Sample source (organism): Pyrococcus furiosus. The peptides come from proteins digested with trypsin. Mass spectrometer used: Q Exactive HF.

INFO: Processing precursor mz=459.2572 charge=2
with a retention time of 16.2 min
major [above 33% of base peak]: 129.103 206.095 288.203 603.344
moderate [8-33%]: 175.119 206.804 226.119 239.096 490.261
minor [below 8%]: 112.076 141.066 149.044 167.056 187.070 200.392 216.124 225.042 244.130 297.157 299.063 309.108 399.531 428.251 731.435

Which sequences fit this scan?
1. ADKISDLR (99%)

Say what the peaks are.
288.203	y2
603.344	y5
490.261	y4
175.119	y1
297.157	b3-H2O
244.130	internal DK
731.435	y6
428.251	b4
187.070	b2

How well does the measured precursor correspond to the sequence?
Computed m/z 459.2562, giving +2.2 ppm error.

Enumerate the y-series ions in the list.
y1, y2, y4, y5 and y6.

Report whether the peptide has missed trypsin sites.
The enzyme failed to cut after K3, giving a count of 1.